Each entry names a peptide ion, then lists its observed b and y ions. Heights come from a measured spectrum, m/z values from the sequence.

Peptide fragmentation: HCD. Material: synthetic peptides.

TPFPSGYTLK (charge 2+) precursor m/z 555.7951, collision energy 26
(147.113 50) (y1);
(199.108 210) (b2);
(260.197 20) (y2);
(346.176 250) (b3);
(361.245 20) (y3);
(383.211 170) (y7 2+);
(443.229 20) (b4);
(456.745 480) (y8 2+);
(505.271 290) (y9 2+);
(581.329 20) (y5);
(668.361 110) (y6);
(765.414 999) (y7);
(851.393 20) (b8);
(912.483 340) (y8);
(964.477 30) (b9);
(1009.535 30) (y9)

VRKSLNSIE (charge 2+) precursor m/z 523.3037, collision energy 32
(148.060 645) (y1);
(256.177 146) (b2);
(261.145 416) (y2);
(349.719 187) (b6 2+);
(393.235 728) (b7 2+);
(449.777 479) (b8 2+);
(471.304 187) (b4);
(584.388 479) (b5);
(698.431 999) (b6);
(785.463 978) (b7);
(898.547 291) (b8)

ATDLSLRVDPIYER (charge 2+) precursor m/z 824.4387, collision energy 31
(175.119 230) (y1);
(288.119 50) (b3);
(304.162 20) (y2);
(401.203 10) (b4);
(467.225 20) (y3);
(488.235 20) (b5);
(534.788 10) (b10 2+);
(624.341 30) (y10 2+);
(677.362 999) (y5);
(680.883 320) (y11 2+);
(738.396 20) (y12 2+);
(757.420 20) (b7);
(792.389 30) (y6);
(891.457 40) (y7);
(971.516 659) (b9);
(1181.652 40) (b11);
(1344.716 30) (b12);
(1473.758 40) (b13);
(1475.785 10) (y12)

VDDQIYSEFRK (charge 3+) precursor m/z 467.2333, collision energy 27
(147.113 20) (y1);
(215.103 120) (b2);
(303.214 20) (y2);
(330.130 20) (b3);
(333.682 30) (y5 2+);
(415.214 60) (y6 2+);
(450.282 80) (y3);
(458.188 50) (b4);
(471.756 70) (y7 2+);
(535.785 120) (y8 2+);
(571.272 30) (b5);
(579.325 70) (y4);
(593.299 350) (y9 2+);
(650.812 999) (y10 2+);
(666.357 330) (y5);
(829.420 500) (y6);
(942.504 150) (y7)

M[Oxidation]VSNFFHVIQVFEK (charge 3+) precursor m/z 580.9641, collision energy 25
(147.113 67) (y1);
(247.111 123) (b2);
(276.155 34) (y2);
(334.143 34) (b3);
(423.224 56) (y3);
(440.195 67) (b7 2+);
(489.729 22) (b8 2+);
(500.285 45) (y8 2+);
(522.292 45) (y4);
(573.819 90) (y9 2+);
(610.300 22) (b10 2+);
(647.353 79) (y10 2+);
(650.351 67) (y5);
(659.834 22) (b11 2+);
(704.375 123) (y11 2+);
(747.891 999) (y12 2+);
(763.435 101) (y6);
(797.425 157) (y13 2+);
(862.503 67) (y7);
(999.562 34) (y8)

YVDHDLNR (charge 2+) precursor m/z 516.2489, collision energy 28
(175.119 60) (y1);
(263.139 230) (b2);
(289.162 30) (y2);
(327.670 360) (y5 2+);
(378.166 110) (b3);
(385.183 999) (y6 2+);
(402.246 180) (y3);
(434.717 450) (y7 2+);
(515.225 70) (b4);
(517.273 320) (y4);
(630.252 80) (b5);
(654.332 340) (y5);
(743.336 20) (b6);
(769.359 979) (y6);
(857.379 30) (b7);
(868.427 70) (y7)